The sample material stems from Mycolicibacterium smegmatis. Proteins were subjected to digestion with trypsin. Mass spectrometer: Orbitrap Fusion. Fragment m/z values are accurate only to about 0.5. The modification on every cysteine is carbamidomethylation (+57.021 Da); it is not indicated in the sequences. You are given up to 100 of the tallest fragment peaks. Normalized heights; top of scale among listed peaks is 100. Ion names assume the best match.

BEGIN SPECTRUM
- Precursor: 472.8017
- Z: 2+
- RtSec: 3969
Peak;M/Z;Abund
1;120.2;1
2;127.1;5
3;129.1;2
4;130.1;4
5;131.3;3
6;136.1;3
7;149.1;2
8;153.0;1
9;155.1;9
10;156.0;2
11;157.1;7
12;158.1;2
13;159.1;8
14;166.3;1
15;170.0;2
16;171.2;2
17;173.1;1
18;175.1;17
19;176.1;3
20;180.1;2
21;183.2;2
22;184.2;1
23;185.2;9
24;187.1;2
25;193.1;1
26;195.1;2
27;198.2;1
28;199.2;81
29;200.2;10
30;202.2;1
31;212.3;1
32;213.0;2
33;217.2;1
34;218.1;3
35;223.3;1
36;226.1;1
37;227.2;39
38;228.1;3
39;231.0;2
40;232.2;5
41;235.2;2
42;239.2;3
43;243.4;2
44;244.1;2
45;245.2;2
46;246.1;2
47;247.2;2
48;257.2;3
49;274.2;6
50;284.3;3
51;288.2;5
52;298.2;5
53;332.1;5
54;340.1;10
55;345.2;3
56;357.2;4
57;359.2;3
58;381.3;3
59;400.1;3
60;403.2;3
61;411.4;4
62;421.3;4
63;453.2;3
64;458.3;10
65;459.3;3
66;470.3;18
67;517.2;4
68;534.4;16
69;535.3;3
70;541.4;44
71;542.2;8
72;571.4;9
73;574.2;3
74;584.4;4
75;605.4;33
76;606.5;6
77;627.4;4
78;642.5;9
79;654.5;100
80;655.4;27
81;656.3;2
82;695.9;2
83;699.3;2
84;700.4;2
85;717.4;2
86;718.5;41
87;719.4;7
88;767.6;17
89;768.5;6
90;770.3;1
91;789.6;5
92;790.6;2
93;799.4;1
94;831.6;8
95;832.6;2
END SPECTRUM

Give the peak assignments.
| m/z | ion |
|---|---|
| 175.1 | y(1)+ |
| 274.2 | y(2)+ |
| 421.3 | y(3)+ |
| 534.4 | y(4)+ |
| 605.4 | y(5)+ |
| 718.5 | y(6)+ |
| 831.6 | y(7)+ |
| 227.2 | b(2)+ |
| 340.1 | b(3)+ |
| 411.4 | b(4)+ |
| 157.1 | y(1)-H2O+ |
| 257.2 | y(2)-NH3+ |
| 199.2 | a(2)+ |
| 535.3 | y(4)+ M+1 |
| 606.5 | y(5)+ M+1 |
| 719.4 | y(6)+ M+1 |
| 832.6 | y(7)+ M+1 |

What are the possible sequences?
ILLALM[Oxidation]VR
Match confidence: secure

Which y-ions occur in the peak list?
y1, y2, y3, y4, y5, y6 and y7.

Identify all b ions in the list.
b2, b3 and b4.

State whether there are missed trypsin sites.
Count: 0.